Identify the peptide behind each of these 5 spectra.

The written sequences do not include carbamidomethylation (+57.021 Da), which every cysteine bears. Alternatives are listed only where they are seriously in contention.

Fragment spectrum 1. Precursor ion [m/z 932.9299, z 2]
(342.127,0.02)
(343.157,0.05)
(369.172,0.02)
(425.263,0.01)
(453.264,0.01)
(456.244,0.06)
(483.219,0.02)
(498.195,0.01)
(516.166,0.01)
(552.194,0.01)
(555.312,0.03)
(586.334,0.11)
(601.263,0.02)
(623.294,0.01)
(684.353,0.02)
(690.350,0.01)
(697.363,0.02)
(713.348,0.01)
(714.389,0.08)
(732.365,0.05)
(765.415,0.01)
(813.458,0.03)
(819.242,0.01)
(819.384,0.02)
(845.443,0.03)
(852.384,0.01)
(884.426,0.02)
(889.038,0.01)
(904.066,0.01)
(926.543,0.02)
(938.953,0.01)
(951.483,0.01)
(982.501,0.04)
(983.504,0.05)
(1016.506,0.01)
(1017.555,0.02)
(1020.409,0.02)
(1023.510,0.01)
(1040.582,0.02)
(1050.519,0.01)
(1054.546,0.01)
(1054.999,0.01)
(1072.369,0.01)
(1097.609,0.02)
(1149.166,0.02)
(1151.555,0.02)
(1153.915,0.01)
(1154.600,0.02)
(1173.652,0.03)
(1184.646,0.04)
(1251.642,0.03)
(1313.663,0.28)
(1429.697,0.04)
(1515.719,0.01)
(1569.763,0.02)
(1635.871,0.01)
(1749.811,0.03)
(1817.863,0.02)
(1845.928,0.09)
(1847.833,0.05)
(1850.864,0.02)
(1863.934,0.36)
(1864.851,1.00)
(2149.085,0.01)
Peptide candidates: {"DSFSDPYAHICFLHR": 0.99}
Mods: only the fixed ones
Explained intensity: 49%
Backbone bonds with an ion: 7 of 14
Neutral mass: 1863.845 Da
Matched peaks:
(342.127,0.02) (?)
(343.157,0.05) (?)
(369.172,0.02) (?)
(425.263,0.01) (y(3))
(453.264,0.01) (?)
(456.244,0.06) (?)
(483.219,0.02) (?)
(498.195,0.01) (?)
(516.166,0.01) (?)
(552.194,0.01) (b(5))
(555.312,0.03) (y(4)-17)
(586.334,0.11) (?)
(601.263,0.02) (?)
(623.294,0.01) (?)
(684.353,0.02) (?)
(690.350,0.01) (?)
(697.363,0.02) (?)
(713.348,0.01) (?)
(714.389,0.08) (?)
(732.365,0.05) (y(5))
(765.415,0.01) (?)
(813.458,0.03) (?)
(819.242,0.01) (?)
(819.384,0.02) (?)
(845.443,0.03) (y(6))
(852.384,0.01) (?)
(884.426,0.02) (?)
(889.038,0.01) (?)
(904.066,0.01) (?)
(926.543,0.02) (?)
(938.953,0.01) (?)
(951.483,0.01) (?)
(982.501,0.04) (y(7))
(983.504,0.05) (y(7) M+1)
(1016.506,0.01) (?)
(1017.555,0.02) (?)
(1020.409,0.02) (b(9))
(1023.510,0.01) (?)
(1040.582,0.02) (?)
(1050.519,0.01) (?)
(1054.546,0.01) (?)
(1054.999,0.01) (?)
(1072.369,0.01) (?)
(1097.609,0.02) (?)
(1149.166,0.02) (?)
(1151.555,0.02) (?)
(1153.915,0.01) (?)
(1154.600,0.02) (?)
(1173.652,0.03) (?)
(1184.646,0.04) (?)
(1251.642,0.03) (?)
(1313.663,0.28) (y(10))
(1429.697,0.04) (?)
(1515.719,0.01) (y(12))
(1569.763,0.02) (?)
(1635.871,0.01) (?)
(1749.811,0.03) (y(14))
(1817.863,0.02) (?)
(1845.928,0.09) (?)
(1847.833,0.05) (?)
(1850.864,0.02) (?)
(1863.934,0.36) (?)
(1864.851,1.00) (precursor)
(2149.085,0.01) (?)

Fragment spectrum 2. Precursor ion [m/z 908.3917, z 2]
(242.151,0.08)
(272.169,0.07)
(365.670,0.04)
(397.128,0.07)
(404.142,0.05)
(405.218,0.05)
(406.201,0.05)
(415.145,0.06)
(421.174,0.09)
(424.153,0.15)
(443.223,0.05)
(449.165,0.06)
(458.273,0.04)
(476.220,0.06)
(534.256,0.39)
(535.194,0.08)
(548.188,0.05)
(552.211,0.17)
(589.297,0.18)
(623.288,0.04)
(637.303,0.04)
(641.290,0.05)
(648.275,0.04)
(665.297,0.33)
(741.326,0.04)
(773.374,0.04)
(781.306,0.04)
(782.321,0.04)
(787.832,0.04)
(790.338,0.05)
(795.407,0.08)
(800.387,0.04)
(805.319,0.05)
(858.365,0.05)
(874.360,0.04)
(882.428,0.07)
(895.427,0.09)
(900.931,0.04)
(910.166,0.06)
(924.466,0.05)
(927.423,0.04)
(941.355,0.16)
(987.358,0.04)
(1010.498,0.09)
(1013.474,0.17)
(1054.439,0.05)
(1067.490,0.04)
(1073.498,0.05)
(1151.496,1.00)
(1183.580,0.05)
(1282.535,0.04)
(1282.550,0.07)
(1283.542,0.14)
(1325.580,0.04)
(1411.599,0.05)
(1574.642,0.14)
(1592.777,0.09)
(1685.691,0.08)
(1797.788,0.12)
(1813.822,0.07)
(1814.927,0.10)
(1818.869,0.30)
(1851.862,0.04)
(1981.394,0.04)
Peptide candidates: {"IQYEMPLCDEESSSK": 0.99}
Mods: only the fixed ones
Explained intensity: 48%
Backbone bonds with an ion: 6 of 14
Neutral mass: 1814.769 Da
Matched peaks:
(242.151,0.08) (b(2))
(272.169,0.07) (?)
(365.670,0.04) (?)
(397.128,0.07) (?)
(404.142,0.05) (?)
(405.218,0.05) (b(3))
(406.201,0.05) (?)
(415.145,0.06) (?)
(421.174,0.09) (int. QYE)
(424.153,0.15) (int. YEM)
(443.223,0.05) (?)
(449.165,0.06) (?)
(458.273,0.04) (?)
(476.220,0.06) (?)
(534.256,0.39) (b(4))
(535.194,0.08) (?)
(548.188,0.05) (?)
(552.211,0.17) (int. QYEM)
(589.297,0.18) (?)
(623.288,0.04) (?)
(637.303,0.04) (a(5))
(641.290,0.05) (?)
(648.275,0.04) (b(5)-17)
(665.297,0.33) (b(5))
(741.326,0.04) (?)
(773.374,0.04) (?)
(781.306,0.04) (?)
(782.321,0.04) (?)
(787.832,0.04) (y(13)(2+))
(790.338,0.05) (?)
(795.407,0.08) (?)
(800.387,0.04) (?)
(805.319,0.05) (?)
(858.365,0.05) (?)
(874.360,0.04) (?)
(882.428,0.07) (?)
(895.427,0.09) (?)
(900.931,0.04) (?)
(910.166,0.06) (?)
(924.466,0.05) (?)
(927.423,0.04) (?)
(941.355,0.16) (y(8))
(987.358,0.04) (?)
(1010.498,0.09) (?)
(1013.474,0.17) (?)
(1054.439,0.05) (y(9))
(1067.490,0.04) (?)
(1073.498,0.05) (?)
(1151.496,1.00) (y(10))
(1183.580,0.05) (?)
(1282.535,0.04) (y(11))
(1282.550,0.07) (?)
(1283.542,0.14) (?)
(1325.580,0.04) (?)
(1411.599,0.05) (y(12))
(1574.642,0.14) (y(13))
(1592.777,0.09) (?)
(1685.691,0.08) (y(14)-17)
(1797.788,0.12) (?)
(1813.822,0.07) (?)
(1814.927,0.10) (?)
(1818.869,0.30) (?)
(1851.862,0.04) (?)
(1981.394,0.04) (?)

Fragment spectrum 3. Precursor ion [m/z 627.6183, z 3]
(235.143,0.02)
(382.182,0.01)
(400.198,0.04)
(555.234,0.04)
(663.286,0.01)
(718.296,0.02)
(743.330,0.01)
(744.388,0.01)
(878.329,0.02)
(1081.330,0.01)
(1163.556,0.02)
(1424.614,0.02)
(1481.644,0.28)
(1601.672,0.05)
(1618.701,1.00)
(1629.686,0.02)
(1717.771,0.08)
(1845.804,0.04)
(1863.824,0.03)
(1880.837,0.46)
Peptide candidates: {"YVHGVRYQCYCYGR": 0.99}
Mods: only the fixed ones
Explained intensity: 94%
Backbone bonds with an ion: 8 of 13
Neutral mass: 1879.833 Da
Matched peaks:
(235.143,0.02) (a(2))
(382.182,0.01) (b(3)-18)
(400.198,0.04) (b(3))
(555.234,0.04) (y(4))
(663.286,0.01) (y(9)(2+))
(718.296,0.02) (y(5))
(743.330,0.01) (?)
(744.388,0.01) (?)
(878.329,0.02) (y(6))
(1081.330,0.01) (?)
(1163.556,0.02) (b(9))
(1424.614,0.02) (y(10))
(1481.644,0.28) (y(11))
(1601.672,0.05) (y(12)-17)
(1618.701,1.00) (y(12))
(1629.686,0.02) (?)
(1717.771,0.08) (y(13))
(1845.804,0.04) (?)
(1863.824,0.03) (?)
(1880.837,0.46) (precursor)

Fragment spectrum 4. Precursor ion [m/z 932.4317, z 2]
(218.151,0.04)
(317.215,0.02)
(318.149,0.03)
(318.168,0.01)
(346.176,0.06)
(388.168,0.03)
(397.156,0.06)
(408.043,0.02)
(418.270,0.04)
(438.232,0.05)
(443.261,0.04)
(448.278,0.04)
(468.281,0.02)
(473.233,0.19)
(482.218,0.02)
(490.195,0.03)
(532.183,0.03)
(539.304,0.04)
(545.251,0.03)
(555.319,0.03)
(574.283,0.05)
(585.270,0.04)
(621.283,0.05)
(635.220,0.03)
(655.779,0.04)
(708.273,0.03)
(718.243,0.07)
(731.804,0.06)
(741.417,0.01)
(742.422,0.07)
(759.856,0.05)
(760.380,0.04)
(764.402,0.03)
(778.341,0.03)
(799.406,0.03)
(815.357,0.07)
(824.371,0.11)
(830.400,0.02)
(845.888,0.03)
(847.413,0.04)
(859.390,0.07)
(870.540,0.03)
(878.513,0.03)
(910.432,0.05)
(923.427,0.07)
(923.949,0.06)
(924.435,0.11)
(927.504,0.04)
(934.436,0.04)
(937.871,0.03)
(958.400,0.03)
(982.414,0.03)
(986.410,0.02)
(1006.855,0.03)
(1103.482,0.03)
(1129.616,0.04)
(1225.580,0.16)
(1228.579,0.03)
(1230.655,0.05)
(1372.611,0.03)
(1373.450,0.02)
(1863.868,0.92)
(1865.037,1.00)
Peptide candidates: {"MDVCETHLHWHTVAK": 0.90}
Mods: only the fixed ones
Explained intensity: 30%
Backbone bonds with an ion: 9 of 14
Neutral mass: 1862.849 Da
Matched peaks:
(218.151,0.04) (y(2))
(317.215,0.02) (y(3))
(318.149,0.03) (a(3))
(318.168,0.01) (?)
(346.176,0.06) (?)
(388.168,0.03) (?)
(397.156,0.06) (?)
(408.043,0.02) (?)
(418.270,0.04) (y(4))
(438.232,0.05) (?)
(443.261,0.04) (?)
(448.278,0.04) (?)
(468.281,0.02) (?)
(473.233,0.19) (?)
(482.218,0.02) (?)
(490.195,0.03) (?)
(532.183,0.03) (?)
(539.304,0.04) (?)
(545.251,0.03) (?)
(555.319,0.03) (y(5))
(574.283,0.05) (?)
(585.270,0.04) (?)
(621.283,0.05) (?)
(635.220,0.03) (b(5))
(655.779,0.04) (?)
(708.273,0.03) (?)
(718.243,0.07) (b(6)-18)
(731.804,0.06) (?)
(741.417,0.01) (y(6))
(742.422,0.07) (?)
(759.856,0.05) (y(12)(2+))
(760.380,0.04) (?)
(764.402,0.03) (?)
(778.341,0.03) (?)
(799.406,0.03) (?)
(815.357,0.07) (?)
(824.371,0.11) (?)
(830.400,0.02) (?)
(845.888,0.03) (?)
(847.413,0.04) (?)
(859.390,0.07) (b(14)(2+))
(870.540,0.03) (?)
(878.513,0.03) (?)
(910.432,0.05) (?)
(923.427,0.07) (precursor-18(2+))
(923.949,0.06) (?)
(924.435,0.11) (?)
(927.504,0.04) (?)
(934.436,0.04) (?)
(937.871,0.03) (?)
(958.400,0.03) (?)
(982.414,0.03) (?)
(986.410,0.02) (b(8))
(1006.855,0.03) (?)
(1103.482,0.03) (?)
(1129.616,0.04) (?)
(1225.580,0.16) (?)
(1228.579,0.03) (?)
(1230.655,0.05) (?)
(1372.611,0.03) (?)
(1373.450,0.02) (?)
(1863.868,0.92) (precursor)
(1865.037,1.00) (?)

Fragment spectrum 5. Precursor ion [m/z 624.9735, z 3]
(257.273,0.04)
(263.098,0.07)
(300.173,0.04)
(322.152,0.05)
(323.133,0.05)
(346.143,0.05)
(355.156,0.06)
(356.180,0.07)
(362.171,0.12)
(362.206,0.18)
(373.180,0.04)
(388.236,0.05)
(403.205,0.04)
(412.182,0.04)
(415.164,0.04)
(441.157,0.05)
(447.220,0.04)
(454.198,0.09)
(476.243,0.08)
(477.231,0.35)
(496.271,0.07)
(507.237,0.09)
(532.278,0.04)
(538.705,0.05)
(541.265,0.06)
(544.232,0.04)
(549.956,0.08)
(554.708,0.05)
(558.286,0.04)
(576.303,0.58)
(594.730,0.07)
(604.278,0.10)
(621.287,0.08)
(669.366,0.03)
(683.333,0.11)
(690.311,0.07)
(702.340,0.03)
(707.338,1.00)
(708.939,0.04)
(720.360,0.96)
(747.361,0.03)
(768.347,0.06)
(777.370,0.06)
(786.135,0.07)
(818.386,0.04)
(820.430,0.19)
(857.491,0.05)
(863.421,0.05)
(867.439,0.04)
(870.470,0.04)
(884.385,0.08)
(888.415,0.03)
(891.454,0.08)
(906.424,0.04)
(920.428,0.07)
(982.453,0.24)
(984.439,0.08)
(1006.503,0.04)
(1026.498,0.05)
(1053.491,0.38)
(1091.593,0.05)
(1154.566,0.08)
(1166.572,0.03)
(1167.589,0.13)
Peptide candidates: {"KTDFEVFDALMVDSQK": 0.99}
Mods: none
Explained intensity: 63%
Backbone bonds with an ion: 9 of 15
Neutral mass: 1871.899 Da
Matched peaks:
(257.273,0.04) (?)
(263.098,0.07) (?)
(300.173,0.04) (?)
(322.152,0.05) (?)
(323.133,0.05) (?)
(346.143,0.05) (int. MVD)
(355.156,0.06) (?)
(356.180,0.07) (?)
(362.171,0.12) (int. VFD)
(362.206,0.18) (y(3))
(373.180,0.04) (?)
(388.236,0.05) (?)
(403.205,0.04) (?)
(412.182,0.04) (?)
(415.164,0.04) (?)
(441.157,0.05) (?)
(447.220,0.04) (?)
(454.198,0.09) (?)
(476.243,0.08) (?)
(477.231,0.35) (y(4))
(496.271,0.07) (?)
(507.237,0.09) (?)
(532.278,0.04) (?)
(538.705,0.05) (?)
(541.265,0.06) (?)
(544.232,0.04) (?)
(549.956,0.08) (?)
(554.708,0.05) (?)
(558.286,0.04) (y(5)-18)
(576.303,0.58) (y(5))
(594.730,0.07) (?)
(604.278,0.10) (?)
(621.287,0.08) (b(5))
(669.366,0.03) (?)
(683.333,0.11) (?)
(690.311,0.07) (y(6)-17)
(702.340,0.03) (b(6)-18)
(707.338,1.00) (y(6))
(708.939,0.04) (?)
(720.360,0.96) (b(6))
(747.361,0.03) (b(13)-18(2+))
(768.347,0.06) (?)
(777.370,0.06) (?)
(786.135,0.07) (?)
(818.386,0.04) (?)
(820.430,0.19) (y(7))
(857.491,0.05) (?)
(863.421,0.05) (?)
(867.439,0.04) (b(7))
(870.470,0.04) (?)
(884.385,0.08) (?)
(888.415,0.03) (?)
(891.454,0.08) (y(8))
(906.424,0.04) (?)
(920.428,0.07) (?)
(982.453,0.24) (b(8))
(984.439,0.08) (?)
(1006.503,0.04) (y(9))
(1026.498,0.05) (?)
(1053.491,0.38) (b(9))
(1091.593,0.05) (?)
(1154.566,0.08) (?)
(1166.572,0.03) (b(10))
(1167.589,0.13) (?)

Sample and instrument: Source species: Homo sapiens. The proteins underwent trypsin digestion. Recorded on timsTOF Pro. Multiply charged fragments may be listed at their singly charged m/z, since the data were charge-deconvoluted.